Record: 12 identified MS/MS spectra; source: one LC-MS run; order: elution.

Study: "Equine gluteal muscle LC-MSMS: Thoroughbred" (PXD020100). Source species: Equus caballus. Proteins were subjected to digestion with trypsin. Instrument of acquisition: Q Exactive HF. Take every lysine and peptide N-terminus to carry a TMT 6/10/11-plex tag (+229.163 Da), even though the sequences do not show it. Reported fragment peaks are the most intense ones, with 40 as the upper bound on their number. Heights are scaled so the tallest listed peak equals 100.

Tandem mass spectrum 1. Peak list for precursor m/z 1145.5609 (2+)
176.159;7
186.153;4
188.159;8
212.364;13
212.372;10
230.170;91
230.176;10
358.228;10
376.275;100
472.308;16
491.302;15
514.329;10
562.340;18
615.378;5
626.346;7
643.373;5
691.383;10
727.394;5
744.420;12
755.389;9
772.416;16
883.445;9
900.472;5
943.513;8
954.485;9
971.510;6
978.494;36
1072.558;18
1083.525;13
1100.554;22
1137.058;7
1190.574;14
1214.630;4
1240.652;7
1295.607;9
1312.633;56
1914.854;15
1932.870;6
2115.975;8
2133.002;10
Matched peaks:
mz,ion
230.170,whole tag
358.228,b1
376.275,y1
491.302,y2
514.329,b2
562.340,y3
615.378,a3
626.346,b3-NH3
643.373,b3
691.383,y4
744.420,a4
755.389,b4-NH3
772.416,b4
883.445,b5-NH3
900.472,b5
943.513,a6
954.485,b6-NH3
971.510,b6
978.494,y7
1072.558,a7
1083.525,b7-NH3
1100.554,b7
1137.058,prec-NH3++
1190.574,y9
1295.607,b9-NH3
1312.633,b9
1914.854,b15
Best hit: QREEQAEPDGTEEADK
Confidence in the match: 99%
Lower-ranked matches: none close
Chemical formula: C88[13C]8H154N24[15N]2O38
Bonds covered: 12 of 15
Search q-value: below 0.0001

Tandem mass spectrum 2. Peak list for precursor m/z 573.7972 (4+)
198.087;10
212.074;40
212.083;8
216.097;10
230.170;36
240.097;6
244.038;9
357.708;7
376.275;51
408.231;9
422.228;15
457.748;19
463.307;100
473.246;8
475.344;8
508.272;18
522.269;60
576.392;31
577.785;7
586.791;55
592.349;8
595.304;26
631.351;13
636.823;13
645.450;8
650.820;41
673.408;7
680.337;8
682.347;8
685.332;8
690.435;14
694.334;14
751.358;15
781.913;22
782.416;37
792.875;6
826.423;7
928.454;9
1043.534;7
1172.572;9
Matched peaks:
mz,ion
198.087,internal QS-H2O
216.097,internal QS
230.170,whole tag
357.708,b4++
376.275,y1
422.228,b5++
457.748,b6++
463.307,y2
522.269,b7++
576.392,y3
577.785,b8-H2O++
586.791,b8++
650.820,b9++
673.408,y4-NH3
685.332,b10-H2O++
690.435,y4
694.334,b10++
751.358,b11++
792.875,b12-H2O++
826.423,b5-NH3
1043.534,b7
1172.572,b8
Best hit: RQAEEAEEQSNTNLSK
Confidence in the match: 99%
Lower-ranked matches: none close
Chemical formula: C88[13C]8H160N26[15N]2O36
Bonds covered: 12 of 15
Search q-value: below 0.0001

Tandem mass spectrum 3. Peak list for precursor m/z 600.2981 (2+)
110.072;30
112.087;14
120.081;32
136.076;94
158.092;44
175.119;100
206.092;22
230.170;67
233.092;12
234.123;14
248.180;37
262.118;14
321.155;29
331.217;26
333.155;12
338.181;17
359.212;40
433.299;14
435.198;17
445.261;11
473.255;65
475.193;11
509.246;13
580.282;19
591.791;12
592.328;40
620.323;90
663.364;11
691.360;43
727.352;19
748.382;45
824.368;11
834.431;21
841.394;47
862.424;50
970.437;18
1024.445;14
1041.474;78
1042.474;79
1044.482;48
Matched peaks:
mz,ion
112.087,imm R-NH3
120.081,imm F
136.076,imm Y
158.092,y1-NH3
175.119,y1
230.170,whole tag
234.123,internal NF-CO
262.118,internal NF
321.155,y2-NH3
331.217,a1
333.155,internal NFA
338.181,y2
359.212,b1
435.198,y3-NH3
445.261,a2
473.255,b2
509.246,y4
580.282,y5
591.791,prec-NH3++
592.328,a3
620.323,b3
663.364,a4
691.360,b4
727.352,y6
748.382,b5
824.368,y7-NH3
834.431,a6
841.394,y7
862.424,b6
Best hit: ENFAGNYR
Confidence in the match: 99%
Lower-ranked matches: none close
Chemical formula: C50[13C]4H79N14[15N]O16
Bonds covered: 7 of 7
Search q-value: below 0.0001
Taxon: Equus caballus

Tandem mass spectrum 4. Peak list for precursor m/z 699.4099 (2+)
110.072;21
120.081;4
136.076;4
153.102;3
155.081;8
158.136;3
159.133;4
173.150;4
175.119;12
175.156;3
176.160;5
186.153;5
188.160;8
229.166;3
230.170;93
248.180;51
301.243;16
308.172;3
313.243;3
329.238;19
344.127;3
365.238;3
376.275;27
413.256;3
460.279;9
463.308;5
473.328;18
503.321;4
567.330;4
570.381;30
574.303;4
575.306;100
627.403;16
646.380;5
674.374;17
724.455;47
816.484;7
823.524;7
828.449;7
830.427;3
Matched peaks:
mz,ion
155.081,internal PG
230.170,whole tag
301.243,a1
329.238,b1
376.275,y1
460.279,b2
473.328,y2
570.381,y3
575.306,b3
627.403,y4
646.380,a4
674.374,b4
724.455,y5
823.524,y6
828.449,b6
Best hit: VMDVPGPPK
Confidence in the match: 99%
Lower-ranked matches: none close
Chemical formula: C58[13C]8H110N12[15N]2O16S
Bonds covered: 8 of 8
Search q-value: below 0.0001
Taxon: Equus caballus

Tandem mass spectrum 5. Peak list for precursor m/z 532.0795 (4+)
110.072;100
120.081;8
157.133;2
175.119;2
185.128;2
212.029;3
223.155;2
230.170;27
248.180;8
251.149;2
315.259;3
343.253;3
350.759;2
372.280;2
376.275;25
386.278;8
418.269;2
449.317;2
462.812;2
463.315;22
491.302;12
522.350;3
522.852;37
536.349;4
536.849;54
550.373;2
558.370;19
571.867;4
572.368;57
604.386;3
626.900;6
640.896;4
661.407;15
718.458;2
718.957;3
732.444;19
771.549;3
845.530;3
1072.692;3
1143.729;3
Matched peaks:
mz,ion
110.072,imm H
120.081,imm F
157.133,internal LA-CO
185.128,internal LA
223.155,internal HL-CO
230.170,whole tag
251.149,internal HL
315.259,a1
343.253,b1
350.759,b2++
376.275,y1
386.278,b3++
463.315,b5++
491.302,y2
536.849,b6++
572.368,b7++
604.386,y3
640.896,b8++
661.407,y4
732.444,y5
771.549,b3
845.530,y6
1072.692,b6
1143.729,b7
Best hit: IKAPGFAHLAGLDK
Confidence in the match: 99%
Lower-ranked matches: none close
Chemical formula: C91[13C]12H168N21[15N]3O23
Bonds covered: 12 of 13
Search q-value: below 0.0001

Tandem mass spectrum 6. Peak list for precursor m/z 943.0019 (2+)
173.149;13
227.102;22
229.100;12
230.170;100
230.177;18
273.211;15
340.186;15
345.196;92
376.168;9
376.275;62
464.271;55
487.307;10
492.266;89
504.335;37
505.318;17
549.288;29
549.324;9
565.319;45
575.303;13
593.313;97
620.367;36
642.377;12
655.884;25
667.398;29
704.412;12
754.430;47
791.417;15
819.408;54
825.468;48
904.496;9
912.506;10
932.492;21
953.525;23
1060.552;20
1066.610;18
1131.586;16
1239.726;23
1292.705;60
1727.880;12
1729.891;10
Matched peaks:
mz,ion
227.102,internal PE
230.170,whole tag
340.186,internal PEL
345.196,b1
376.275,y1
464.271,a2
487.307,y2-NH3
492.266,b2
504.335,y2
565.319,a3
575.303,b3-H2O
593.313,b3
667.398,y3
754.430,y4
791.417,a5
819.408,b5
825.468,y5
904.496,a6
932.492,b6
953.525,y6
1060.552,b7
1066.610,y7
1131.586,b8
1292.705,y9
Best hit: DFTPELQASYQK
Confidence in the match: 99%
Lower-ranked matches: none close
Chemical formula: C80[13C]8H135N17[15N]2O26
Bonds covered: 10 of 11
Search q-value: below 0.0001
Taxon: Equus caballus

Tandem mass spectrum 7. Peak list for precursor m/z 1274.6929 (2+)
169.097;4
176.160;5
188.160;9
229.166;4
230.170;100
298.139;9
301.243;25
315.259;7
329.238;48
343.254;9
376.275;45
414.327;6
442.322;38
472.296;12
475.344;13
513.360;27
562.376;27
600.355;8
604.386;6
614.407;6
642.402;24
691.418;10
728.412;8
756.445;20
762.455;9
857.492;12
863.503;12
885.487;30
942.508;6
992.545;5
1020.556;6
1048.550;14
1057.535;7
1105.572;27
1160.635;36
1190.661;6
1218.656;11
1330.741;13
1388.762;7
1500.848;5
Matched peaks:
mz,ion
169.097,internal PA
230.170,whole tag
298.139,internal PAE
301.243,a1
329.238,b1
376.275,y1
414.327,a2
442.322,b2
475.344,y2
513.360,b3
562.376,y3
614.407,a4
642.402,b4
691.418,y4
756.445,b5
762.455,y5
857.492,a6
863.503,y6
885.487,b6
992.545,y7
1020.556,a7
1048.550,b7
1105.572,b8
1160.635,y9
1190.661,a9
1218.656,b9
1330.741,y11
1388.762,b11
1500.848,y13
Best hit: VLAENEYGIGLPAETAESVK
Confidence in the match: 99%
Lower-ranked matches: none close
Chemical formula: C108[13C]8H188N24[15N]2O37
Bonds covered: 17 of 19
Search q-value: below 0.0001
Taxon: Equus caballus

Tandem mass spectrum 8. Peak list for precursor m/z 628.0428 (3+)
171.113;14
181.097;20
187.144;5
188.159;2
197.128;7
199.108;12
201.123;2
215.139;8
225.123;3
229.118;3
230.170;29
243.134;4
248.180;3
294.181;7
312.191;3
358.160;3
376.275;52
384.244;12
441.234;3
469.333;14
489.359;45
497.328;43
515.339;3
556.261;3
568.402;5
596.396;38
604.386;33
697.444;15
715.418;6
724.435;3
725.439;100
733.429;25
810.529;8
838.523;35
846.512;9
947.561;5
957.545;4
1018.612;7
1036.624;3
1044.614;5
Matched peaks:
mz,ion
225.123,y3++
230.170,whole tag
568.402,a4
596.396,b4
697.444,a5
725.439,b5
810.529,a6
838.523,b6
1044.614,y8
Best hit: VGIPELIVQVRHHR
Confidence in the match: 90%
Lower-ranked matches: none close
Chemical formula: C82[13C]4H145N26[15N]O20
Bonds covered: 4 of 13
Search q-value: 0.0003
Taxon: Equus caballus

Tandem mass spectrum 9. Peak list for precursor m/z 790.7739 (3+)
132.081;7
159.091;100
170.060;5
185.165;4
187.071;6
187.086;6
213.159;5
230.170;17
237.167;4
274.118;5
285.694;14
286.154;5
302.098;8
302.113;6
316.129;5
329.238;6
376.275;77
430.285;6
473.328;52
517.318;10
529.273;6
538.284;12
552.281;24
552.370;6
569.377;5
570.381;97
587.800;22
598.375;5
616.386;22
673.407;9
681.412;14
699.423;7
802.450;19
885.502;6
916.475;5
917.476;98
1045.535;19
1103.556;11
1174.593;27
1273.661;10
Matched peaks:
mz,ion
159.091,imm W
185.165,internal VL-CO
187.071,internal GE
213.159,internal VL
230.170,whole tag
237.167,y2++
274.118,internal DW-CO
285.694,y3++
286.154,internal VW
302.098,internal GED
302.113,internal DW
316.129,internal WE
329.238,b1
376.275,y1
430.285,b2
473.328,y2
517.318,b3
552.370,y3-H2O
570.381,y3
598.375,b4-H2O
616.386,b4
673.407,b5
681.412,y4-H2O
699.423,y4
802.450,b6
885.502,y5
917.476,b7
1103.556,b8
1174.593,b9
1273.661,b10
Best hit: VTSVGEDWAVLVWEPPK
Confidence in the match: 99%
Lower-ranked matches: none close
Chemical formula: C106[13C]8H174N22[15N]2O30
Bonds covered: 15 of 16
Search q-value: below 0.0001
Taxon: Equus caballus

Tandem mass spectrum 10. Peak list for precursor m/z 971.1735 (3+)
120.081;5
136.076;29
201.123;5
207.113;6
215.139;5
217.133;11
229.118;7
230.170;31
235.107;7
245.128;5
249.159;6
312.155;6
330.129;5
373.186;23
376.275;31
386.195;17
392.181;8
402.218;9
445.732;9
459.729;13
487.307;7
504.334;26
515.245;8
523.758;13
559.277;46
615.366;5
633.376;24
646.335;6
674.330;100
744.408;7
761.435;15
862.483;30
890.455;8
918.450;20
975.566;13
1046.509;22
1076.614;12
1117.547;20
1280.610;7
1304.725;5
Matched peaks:
mz,ion
120.081,imm F
136.076,imm Y
201.123,internal LD-CO
207.113,internal AY-CO
215.139,internal LT
217.133,internal PF-CO
229.118,internal LD
230.170,whole tag
235.107,internal AY
245.128,internal PF
330.129,internal DVD
373.186,internal PFQ
376.275,y1
392.181,internal YLD
402.218,b2
487.307,y2-NH3
504.334,y2
615.366,y3-H2O
633.376,y3
646.335,a5
674.330,b5
744.408,y4-NH3
761.435,y4
862.483,y5
890.455,a7
918.450,b7
975.566,y6
1046.509,b8
1076.614,y7
1117.547,b9
1280.610,b10
1304.725,y9
Best hit: GDGTNPFQAYLDVDLTLTQEQK
Confidence in the match: 99%
Lower-ranked matches: none close
Chemical formula: C123[13C]8H205N29[15N]2O43
Bonds covered: 14 of 21
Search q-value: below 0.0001
Taxon: Equus caballus

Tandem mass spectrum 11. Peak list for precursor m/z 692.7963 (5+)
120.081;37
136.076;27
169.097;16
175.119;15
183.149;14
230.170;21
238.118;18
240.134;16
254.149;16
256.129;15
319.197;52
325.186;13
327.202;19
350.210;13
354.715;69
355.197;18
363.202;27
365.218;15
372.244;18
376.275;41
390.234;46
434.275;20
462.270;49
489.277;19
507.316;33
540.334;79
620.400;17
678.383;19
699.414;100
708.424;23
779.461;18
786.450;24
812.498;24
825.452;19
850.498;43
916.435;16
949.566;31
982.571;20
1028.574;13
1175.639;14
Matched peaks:
mz,ion
120.081,imm F
169.097,internal AP
175.119,y1
230.170,whole tag
238.118,internal PTG-H2O
240.134,internal APA
254.149,internal VPG
256.129,internal PTG
325.186,internal AVPG
350.210,y6++
355.197,internal VPTG
363.202,internal PPPA
365.218,internal AVPP
372.244,b2
462.270,internal PPPAV
489.277,y4
540.334,b4
699.414,y6
708.424,b6
779.461,b7
812.498,y7
850.498,b8
949.566,b9
1028.574,y9
1175.639,y10
Best hit: AAPAPAAAVPPPAVPGVAPVPTGVFTDIPISNIR
Confidence in the match: 90%
Lower-ranked matches: none close
Chemical formula: C158[13C]4H260N39[15N]O43
Bonds covered: 12 of 33
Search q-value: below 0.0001

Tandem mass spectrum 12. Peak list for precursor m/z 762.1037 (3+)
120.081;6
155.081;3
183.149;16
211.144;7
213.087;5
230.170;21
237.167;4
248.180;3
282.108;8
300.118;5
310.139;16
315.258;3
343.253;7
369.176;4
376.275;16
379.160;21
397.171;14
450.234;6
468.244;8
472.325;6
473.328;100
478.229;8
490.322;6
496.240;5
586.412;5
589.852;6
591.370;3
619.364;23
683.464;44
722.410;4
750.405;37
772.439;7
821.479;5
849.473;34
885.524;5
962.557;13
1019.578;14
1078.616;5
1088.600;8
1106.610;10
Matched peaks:
mz,ion
120.081,imm F
183.149,internal PL-CO
211.144,internal PL
213.087,internal PD
230.170,whole tag
237.167,y2++
282.108,internal PDS-H2O
300.118,internal PDS
310.139,internal PPD
315.258,a1
343.253,b1
376.275,y1
397.171,internal SPPD
473.328,y2
490.322,b2
496.240,internal PPDSV
586.412,y3
589.852,y9++
591.370,a3
619.364,b3
683.464,y4
722.410,a4
750.405,b4
821.479,a5
849.473,b5
962.557,b6
1019.578,b7
1078.616,a8
1088.600,b8-H2O
1106.610,b8
Best hit: LFEMVLGSPPDSVPLPK
Confidence in the match: 99%
Lower-ranked matches: none close
Chemical formula: C101[13C]8H176N20[15N]2O28S
Bonds covered: 12 of 16
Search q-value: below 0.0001
Taxon: Equus caballus